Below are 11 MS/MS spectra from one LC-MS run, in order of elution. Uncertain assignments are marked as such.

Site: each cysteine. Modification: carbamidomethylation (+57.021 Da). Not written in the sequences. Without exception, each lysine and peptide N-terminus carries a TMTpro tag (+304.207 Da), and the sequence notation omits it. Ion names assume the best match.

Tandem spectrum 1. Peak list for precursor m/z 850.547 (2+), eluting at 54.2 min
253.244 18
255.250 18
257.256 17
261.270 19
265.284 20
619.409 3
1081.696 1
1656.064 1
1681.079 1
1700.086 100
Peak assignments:
* 619.409 = y3
* 1081.696 = b5
* 1700.086 = precursor
Plausible peptides:
#1 KATATPAK [60%]

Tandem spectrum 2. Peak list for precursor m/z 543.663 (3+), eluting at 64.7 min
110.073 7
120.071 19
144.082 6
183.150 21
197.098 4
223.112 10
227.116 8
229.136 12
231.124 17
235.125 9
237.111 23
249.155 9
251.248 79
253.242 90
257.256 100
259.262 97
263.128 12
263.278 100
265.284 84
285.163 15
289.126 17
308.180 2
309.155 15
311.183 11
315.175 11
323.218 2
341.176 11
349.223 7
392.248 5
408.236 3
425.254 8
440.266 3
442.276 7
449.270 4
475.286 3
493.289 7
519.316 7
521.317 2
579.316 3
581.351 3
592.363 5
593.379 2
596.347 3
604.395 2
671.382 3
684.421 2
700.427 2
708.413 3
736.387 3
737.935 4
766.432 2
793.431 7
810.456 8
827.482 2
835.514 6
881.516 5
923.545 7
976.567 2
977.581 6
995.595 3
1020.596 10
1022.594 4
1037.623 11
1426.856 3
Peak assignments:
* 392.248 = b1
* 425.254 = y4-NH3
* 442.276 = y4
* 475.286 = b2-H2O
* 493.289 = b2
* 519.316 = y9²⁺
* 581.351 = y5-NH3
* 592.363 = b3
* 671.382 = b10²⁺
* 810.456 = y7-NH3
* 827.482 = y7
* 923.545 = y8-NH3
* 1020.596 = y9-NH3
* 1037.623 = y9
Plausible peptides:
#1 STVPLTQRPGIR [90%]

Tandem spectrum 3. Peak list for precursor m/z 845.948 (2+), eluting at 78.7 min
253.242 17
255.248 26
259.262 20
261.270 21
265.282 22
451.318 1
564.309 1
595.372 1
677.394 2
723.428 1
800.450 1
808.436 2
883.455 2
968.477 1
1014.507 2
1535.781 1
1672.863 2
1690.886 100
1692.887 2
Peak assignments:
* 451.318 = y1
* 564.309 = b2
* 595.372 = y3
* 677.394 = b3
* 723.428 = y4
* 808.436 = b4
* 883.455 = y5
* 968.477 = b5
* 1014.507 = y6
* 1690.886 = precursor
Plausible peptides:
#1 CVIMCQGSK [90%]

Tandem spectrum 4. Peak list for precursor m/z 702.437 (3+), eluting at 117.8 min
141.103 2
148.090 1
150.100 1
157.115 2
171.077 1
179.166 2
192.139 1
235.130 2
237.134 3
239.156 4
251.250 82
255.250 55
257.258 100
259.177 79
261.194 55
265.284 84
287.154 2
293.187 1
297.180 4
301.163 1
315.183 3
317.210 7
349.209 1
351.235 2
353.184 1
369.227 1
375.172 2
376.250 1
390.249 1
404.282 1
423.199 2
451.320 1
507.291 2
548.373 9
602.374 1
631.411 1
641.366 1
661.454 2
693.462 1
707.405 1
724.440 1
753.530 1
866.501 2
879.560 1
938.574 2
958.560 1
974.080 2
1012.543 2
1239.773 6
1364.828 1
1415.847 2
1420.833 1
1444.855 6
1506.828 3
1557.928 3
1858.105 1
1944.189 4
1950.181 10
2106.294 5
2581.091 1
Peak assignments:
* 376.250 = b1
* 451.320 = y1
* 507.291 = b2
* 548.373 = y2
* 661.454 = y3
* 707.405 = b4
* 1012.543 = b7
* 1444.855 = b8
* 1557.928 = b9
Plausible peptides:
#1 AMLSTGFKIPK [90%]

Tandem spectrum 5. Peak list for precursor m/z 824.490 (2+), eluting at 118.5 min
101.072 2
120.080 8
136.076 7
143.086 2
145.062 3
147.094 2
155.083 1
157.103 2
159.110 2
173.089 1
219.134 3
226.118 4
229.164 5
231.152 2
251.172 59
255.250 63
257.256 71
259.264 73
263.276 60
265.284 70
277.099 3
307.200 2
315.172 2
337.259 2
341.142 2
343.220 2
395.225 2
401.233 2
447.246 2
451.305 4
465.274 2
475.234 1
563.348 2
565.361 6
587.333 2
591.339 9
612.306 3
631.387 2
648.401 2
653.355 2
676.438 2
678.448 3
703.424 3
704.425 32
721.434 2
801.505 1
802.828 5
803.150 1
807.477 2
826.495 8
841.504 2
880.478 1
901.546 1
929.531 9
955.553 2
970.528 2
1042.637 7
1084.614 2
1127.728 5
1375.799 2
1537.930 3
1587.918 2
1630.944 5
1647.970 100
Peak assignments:
* 101.072 = immonium Q
* 120.080 = immonium F
* 136.076 = immonium Y
* 565.361 = b2
* 678.448 = y3
* 807.477 = b4
* 841.504 = y4
* 955.553 = y5
* 970.528 = b5
* 1647.970 = precursor
Plausible peptides:
#1 FLQNYINK [90%]

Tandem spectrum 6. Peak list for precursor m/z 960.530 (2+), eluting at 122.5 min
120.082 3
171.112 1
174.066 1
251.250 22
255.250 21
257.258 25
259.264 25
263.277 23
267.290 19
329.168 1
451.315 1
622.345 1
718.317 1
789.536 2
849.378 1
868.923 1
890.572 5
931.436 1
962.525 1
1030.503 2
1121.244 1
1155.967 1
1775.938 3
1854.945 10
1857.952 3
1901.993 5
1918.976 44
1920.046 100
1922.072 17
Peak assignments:
* 120.082 = immonium F
* 451.315 = y1
* 890.572 = y5
* 931.436 = b5
* 1030.503 = b6
* 1920.046 = precursor
Plausible peptides:
#1 TCFSMVPTLQK [90%]

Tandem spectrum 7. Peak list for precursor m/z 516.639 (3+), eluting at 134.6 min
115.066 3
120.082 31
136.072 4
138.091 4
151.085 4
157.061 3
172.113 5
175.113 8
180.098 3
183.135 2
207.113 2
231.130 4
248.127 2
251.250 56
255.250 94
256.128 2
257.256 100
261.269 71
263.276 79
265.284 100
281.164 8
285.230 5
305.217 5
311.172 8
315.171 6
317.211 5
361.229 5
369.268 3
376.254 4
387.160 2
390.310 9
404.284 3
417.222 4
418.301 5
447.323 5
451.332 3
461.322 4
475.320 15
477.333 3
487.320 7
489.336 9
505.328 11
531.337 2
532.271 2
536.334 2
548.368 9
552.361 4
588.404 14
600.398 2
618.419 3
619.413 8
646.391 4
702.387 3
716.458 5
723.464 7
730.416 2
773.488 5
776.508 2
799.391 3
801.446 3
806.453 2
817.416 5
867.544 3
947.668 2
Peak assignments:
* 305.217 = intact tag
* 390.310 = a1
* 417.222 = y3
* 418.301 = b1
* 477.333 = a2
* 487.320 = b2-H2O
* 505.328 = b2
* 600.398 = b3-H2O
* 618.419 = b3
* 702.387 = y6
* 799.391 = y7-H2O
* 817.416 = y7
Plausible peptides:
#1 LSLLDSVVNQR [70%]

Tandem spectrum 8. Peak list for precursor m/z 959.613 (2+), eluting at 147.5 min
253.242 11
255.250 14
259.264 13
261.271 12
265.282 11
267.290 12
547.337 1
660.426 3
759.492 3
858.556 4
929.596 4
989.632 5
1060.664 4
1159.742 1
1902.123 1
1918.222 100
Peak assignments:
* 547.337 = b2
* 660.426 = b3
* 759.492 = b4
* 858.556 = b5
* 929.596 = b6
* 989.632 = y7
* 1060.664 = y8
* 1159.742 = y9
* 1918.222 = precursor
Plausible peptides:
#1 IELVVAPAGVTLK [90%]

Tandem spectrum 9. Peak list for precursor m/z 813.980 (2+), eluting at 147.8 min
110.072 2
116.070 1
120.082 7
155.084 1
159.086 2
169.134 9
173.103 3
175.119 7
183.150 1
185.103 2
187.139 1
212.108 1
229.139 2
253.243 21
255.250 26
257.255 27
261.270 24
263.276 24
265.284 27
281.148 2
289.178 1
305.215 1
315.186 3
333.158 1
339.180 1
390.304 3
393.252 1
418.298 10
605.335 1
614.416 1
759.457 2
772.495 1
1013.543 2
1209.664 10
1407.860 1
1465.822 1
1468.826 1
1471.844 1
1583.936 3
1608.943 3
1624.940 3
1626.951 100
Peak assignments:
* 120.082 = immonium F
* 175.119 = y1
* 305.215 = intact tag
* 390.304 = a1
* 418.298 = b1
* 605.335 = y11²⁺
* 614.416 = b3
* 772.495 = b5
* 1013.543 = y9
* 1209.664 = y11
* 1626.951 = precursor
Plausible peptides:
#1 LPVGTTATLFFR [90%]

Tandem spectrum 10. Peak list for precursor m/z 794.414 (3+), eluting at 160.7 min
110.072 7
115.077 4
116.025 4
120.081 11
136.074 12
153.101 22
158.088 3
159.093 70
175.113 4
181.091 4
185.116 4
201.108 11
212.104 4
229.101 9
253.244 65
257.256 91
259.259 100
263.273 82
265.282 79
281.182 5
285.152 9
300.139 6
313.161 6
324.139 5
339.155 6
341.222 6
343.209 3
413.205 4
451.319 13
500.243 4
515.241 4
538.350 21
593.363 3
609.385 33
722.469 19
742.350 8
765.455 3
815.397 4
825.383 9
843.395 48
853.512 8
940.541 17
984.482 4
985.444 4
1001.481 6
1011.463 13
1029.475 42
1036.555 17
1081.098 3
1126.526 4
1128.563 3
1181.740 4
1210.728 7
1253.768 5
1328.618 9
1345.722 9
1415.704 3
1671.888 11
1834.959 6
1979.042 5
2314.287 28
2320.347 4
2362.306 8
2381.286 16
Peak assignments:
* 136.074 = immonium Y
* 159.093 = immonium W
* 300.139 = internal-PMA
* 451.319 = y1
* 538.350 = y2
* 609.385 = y3
* 722.469 = y4
* 742.350 = b3
* 815.397 = a4
* 825.383 = b4-H2O
* 843.395 = b4
* 853.512 = y5
* 940.541 = y6
* 1001.481 = a5
* 1011.463 = b5-H2O
* 1029.475 = b5
* 1126.526 = b6
* 1328.618 = b8
Plausible peptides:
#1 YCNTWPMAISMLASK [99%]

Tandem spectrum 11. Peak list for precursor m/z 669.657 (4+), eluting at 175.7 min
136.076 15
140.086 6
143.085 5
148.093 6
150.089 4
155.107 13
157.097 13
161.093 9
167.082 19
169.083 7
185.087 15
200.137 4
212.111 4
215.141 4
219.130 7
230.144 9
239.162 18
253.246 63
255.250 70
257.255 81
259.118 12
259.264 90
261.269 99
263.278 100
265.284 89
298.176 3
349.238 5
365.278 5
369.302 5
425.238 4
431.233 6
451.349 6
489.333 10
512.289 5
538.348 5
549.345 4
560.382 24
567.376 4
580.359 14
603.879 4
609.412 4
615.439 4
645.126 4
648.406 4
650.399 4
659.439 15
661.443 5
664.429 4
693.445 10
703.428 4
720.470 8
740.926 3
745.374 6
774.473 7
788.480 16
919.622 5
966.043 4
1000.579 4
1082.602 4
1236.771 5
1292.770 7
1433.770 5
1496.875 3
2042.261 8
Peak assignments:
* 489.333 = b2
* 580.359 = y2
* 659.439 = b4
* 693.445 = y3
* 788.480 = b5
* 919.622 = y5
* 1000.579 = y15-NH3²⁺
* 1496.875 = b12-H2O
Plausible peptides:
#1 ALAVEPSLTTQVLELLLEK [90%]

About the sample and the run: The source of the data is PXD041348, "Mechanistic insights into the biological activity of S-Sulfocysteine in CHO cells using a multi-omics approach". Origin (species): Cricetulus griseus. Conditions of this sample: run type: fraction series; strain: CHO-K1 GS; material: cells; extract: tryptic peptides, high pH reversed-phase fraction; fraction: fraction 4. Peptides were generated by digestion with trypsin. Tandem mass spectra were obtained on timsTOF Pro.